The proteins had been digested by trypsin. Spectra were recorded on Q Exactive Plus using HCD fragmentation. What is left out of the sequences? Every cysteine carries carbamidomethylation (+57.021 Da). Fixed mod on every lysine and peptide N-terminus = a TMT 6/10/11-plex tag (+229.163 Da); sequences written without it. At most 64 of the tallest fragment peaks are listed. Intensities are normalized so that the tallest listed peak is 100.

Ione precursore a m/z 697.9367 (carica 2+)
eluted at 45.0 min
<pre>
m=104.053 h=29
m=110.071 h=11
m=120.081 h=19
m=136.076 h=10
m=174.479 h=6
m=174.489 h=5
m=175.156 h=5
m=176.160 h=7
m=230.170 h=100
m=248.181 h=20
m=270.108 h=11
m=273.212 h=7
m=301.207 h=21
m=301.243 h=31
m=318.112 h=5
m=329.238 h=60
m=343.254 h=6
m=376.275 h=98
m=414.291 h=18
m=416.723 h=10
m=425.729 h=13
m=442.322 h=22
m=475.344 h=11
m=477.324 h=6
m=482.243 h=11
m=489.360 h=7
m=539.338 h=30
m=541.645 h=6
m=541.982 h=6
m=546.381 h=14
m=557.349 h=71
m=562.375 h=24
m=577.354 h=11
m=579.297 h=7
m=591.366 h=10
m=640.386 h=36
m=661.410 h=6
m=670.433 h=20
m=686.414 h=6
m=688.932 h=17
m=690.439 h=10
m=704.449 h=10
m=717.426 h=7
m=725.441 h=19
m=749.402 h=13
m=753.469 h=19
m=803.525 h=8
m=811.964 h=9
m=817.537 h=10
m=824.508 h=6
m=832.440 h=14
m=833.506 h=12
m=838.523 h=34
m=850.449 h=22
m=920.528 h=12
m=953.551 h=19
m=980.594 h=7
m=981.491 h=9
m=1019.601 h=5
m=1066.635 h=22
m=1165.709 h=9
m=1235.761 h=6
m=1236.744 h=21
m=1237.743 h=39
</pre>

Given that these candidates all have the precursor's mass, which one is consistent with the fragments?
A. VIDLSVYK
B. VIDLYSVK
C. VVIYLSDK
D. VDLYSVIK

Choice B, VIDLYSVK.

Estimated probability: 99%
Explained peaks:
376.275,y1
475.344,y2
562.375,y3
725.441,y4
838.523,y5
953.551,y6
1066.635,y7
329.238,b1
442.322,b2
557.349,b3
670.433,b4
920.528,b6
1019.601,b7
539.338,b3-H2O
301.243,a1
688.932,prec-H2O^2+
136.076,imm(Y)
230.170,cleaved tag